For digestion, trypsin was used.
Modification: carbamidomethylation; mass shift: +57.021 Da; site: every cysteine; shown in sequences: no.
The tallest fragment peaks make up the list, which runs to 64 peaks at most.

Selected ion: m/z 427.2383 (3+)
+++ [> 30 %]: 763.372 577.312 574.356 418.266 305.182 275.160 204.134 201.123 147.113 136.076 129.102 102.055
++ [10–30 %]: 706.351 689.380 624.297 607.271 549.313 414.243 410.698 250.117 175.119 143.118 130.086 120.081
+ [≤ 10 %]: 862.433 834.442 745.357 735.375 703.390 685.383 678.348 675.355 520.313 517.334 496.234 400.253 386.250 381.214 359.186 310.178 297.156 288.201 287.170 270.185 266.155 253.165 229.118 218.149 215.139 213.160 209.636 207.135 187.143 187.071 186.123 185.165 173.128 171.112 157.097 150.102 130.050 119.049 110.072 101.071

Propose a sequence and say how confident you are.
IRGSYEGVLTGK 99%

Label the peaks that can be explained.
| m/z | ion |
|---|---|
| 102.055 | immonium E |
| 129.102 | y(1)-H2O |
| 130.086 | y(1)-NH3 |
| 136.076 | immonium Y |
| 147.113 | y(1) |
| 157.097 | int GV |
| 185.165 | int VL-CO |
| 186.123 | y(2)-H2O |
| 187.071 | int EG |
| 187.143 | int LT-CO |
| 201.123 | y(4)-NH3++ |
| 204.134 | y(2) |
| 209.636 | y(4)++ |
| 213.160 | int VL |
| 215.139 | int LT |
| 253.165 | b(2)-NH3 |
| 287.170 | y(3)-H2O |
| 305.182 | y(3) |
| 386.250 | a(4) |
| 400.253 | y(4)-H2O |
| 414.243 | b(4) |
| 418.266 | y(4) |
| 517.334 | y(5) |
| 549.313 | a(5) |
| 574.356 | y(6) |
| 577.312 | b(5) |
| 685.383 | y(7)-H2O |
| 706.351 | b(6) |
| 735.375 | a(7) |
| 745.357 | b(7)-H2O |
| 763.372 | b(7) |
| 834.442 | a(8) |
| 862.433 | b(8) |

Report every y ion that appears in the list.
y1, y2, y3, y4, y5 and y6.

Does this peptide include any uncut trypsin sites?
The chain stayed uncut after R2, which makes 1.

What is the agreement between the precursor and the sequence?
theoretical_mz=427.2383; error=-0.1 ppm.